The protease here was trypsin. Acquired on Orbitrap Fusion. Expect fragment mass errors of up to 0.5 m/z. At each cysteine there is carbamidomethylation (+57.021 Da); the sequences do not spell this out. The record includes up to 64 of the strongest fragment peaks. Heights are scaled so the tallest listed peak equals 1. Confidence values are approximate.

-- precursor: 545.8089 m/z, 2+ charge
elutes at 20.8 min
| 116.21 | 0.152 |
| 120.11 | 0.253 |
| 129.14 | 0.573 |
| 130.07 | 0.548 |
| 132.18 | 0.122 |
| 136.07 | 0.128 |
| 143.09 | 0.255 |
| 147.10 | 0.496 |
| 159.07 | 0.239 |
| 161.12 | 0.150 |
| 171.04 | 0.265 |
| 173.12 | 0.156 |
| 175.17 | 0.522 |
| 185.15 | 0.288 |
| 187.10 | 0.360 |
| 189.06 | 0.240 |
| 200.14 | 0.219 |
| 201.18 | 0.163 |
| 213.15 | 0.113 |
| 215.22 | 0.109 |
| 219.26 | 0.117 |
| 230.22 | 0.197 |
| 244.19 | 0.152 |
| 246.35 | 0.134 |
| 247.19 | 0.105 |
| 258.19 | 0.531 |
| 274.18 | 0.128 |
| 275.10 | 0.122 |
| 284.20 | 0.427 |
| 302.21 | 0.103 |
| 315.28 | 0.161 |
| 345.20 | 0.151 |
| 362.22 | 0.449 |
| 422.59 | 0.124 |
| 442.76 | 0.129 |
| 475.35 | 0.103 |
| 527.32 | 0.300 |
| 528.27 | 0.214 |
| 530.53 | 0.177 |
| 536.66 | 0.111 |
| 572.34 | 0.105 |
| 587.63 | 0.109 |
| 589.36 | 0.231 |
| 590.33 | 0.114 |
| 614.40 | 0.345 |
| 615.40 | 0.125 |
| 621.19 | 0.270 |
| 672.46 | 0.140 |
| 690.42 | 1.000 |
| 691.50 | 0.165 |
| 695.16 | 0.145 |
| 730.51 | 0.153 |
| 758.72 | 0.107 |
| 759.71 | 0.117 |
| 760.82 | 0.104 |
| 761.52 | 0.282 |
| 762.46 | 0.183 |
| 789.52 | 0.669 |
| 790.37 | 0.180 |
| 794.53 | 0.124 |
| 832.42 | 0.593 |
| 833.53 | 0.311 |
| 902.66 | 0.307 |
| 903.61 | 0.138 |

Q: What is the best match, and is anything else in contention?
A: STLVTNISGAK
How sure: confident

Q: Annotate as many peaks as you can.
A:
m/z 690.42: y7
m/z 789.52: y8
m/z 129.14: y1-H2O
m/z 258.19: y3-NH3
m/z 147.10: y1
m/z 362.22: y4
m/z 284.20: b3-H2O
m/z 902.66: y9
m/z 171.04: b2-H2O
m/z 189.06: b2
m/z 589.36: y6
m/z 200.14: y2-H2O
m/z 790.37: y8 iso1
m/z 691.50: y7 iso1
m/z 345.20: y4-NH3
m/z 161.12: a2
m/z 903.61: y9 iso1
m/z 274.18: a3
m/z 590.33: y6 iso1
m/z 572.34: y6-NH3
m/z 302.21: b3
m/z 475.35: y5

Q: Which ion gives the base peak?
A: Ion: y7. m/z: 690.42. Corresponds to the last 7 residues (TNISGAK), charge 1+.

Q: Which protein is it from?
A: GTPase Obg (obg, P57469), residues 173 to 183.